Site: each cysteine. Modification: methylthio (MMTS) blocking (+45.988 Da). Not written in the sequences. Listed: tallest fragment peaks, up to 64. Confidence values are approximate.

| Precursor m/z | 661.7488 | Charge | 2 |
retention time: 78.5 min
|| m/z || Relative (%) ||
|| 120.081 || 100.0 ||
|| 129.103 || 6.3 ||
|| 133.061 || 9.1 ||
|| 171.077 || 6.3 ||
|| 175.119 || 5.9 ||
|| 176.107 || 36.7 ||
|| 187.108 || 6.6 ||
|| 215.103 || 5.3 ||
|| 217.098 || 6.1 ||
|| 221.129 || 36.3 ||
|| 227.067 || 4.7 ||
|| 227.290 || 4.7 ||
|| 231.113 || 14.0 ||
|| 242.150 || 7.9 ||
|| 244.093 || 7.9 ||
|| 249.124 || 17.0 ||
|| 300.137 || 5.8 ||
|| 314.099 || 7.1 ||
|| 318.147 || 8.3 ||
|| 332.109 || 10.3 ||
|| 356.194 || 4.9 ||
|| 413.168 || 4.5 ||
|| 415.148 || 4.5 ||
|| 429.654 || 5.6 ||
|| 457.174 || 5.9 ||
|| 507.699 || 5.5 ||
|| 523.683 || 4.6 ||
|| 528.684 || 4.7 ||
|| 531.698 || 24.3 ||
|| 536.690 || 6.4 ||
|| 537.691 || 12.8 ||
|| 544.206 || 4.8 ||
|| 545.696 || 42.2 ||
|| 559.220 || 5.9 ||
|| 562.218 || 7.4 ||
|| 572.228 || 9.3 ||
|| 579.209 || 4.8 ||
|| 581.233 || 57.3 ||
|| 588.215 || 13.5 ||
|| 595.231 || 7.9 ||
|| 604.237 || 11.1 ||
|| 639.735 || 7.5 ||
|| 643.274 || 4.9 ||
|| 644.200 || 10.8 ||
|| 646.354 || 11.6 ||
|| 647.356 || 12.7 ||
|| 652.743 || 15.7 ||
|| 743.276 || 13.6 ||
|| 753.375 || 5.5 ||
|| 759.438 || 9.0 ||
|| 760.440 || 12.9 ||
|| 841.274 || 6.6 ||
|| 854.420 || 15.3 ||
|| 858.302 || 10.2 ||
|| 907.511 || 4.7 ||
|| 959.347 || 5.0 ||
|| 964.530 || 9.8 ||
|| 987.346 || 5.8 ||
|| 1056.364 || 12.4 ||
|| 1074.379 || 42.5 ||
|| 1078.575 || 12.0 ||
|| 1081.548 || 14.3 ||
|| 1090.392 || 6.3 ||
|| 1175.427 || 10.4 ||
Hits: {"FTSEDVMQNVD plus a calcium ion in place of two protons (+37.947 Da), site not determined": "highly likely, 90%"}
Protein match: Large ribosomal subunit protein uL24z (RPL26A, P51414) | Residues: 136-146 | Species: Arabidopsis thaliana
Marked peaks: 120.081: immonium F; 221.129: a2+; 231.113: b2-H2O+; 249.124: b2+; 314.099: internal-SED-H2O; 318.147: b3-H2O+; 332.109: internal-SED; 562.218: b5-H2O+; 644.200: y5+; 652.743: p-H2O++; 743.276: y6+; 841.274: y7-NH3+; 858.302: y7+; 987.346: y8+; 1056.364: y9-H2O+; 1074.379: y9+; 1175.427: y10+

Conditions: The specimen is from Arabidopsis thaliana. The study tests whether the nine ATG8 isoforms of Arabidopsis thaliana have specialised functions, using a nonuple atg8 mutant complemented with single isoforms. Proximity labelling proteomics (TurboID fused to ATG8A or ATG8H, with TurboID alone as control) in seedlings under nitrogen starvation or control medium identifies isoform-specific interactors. The sample: strain: Col-0; material: seedlings, 7-day-old; extract: streptavidin pull-down of biotinylated proteins, on-bead trypsin digest. Digestion: trypsin. Recorded with HCD fragmentation (instrument: Orbitrap Exploris 480).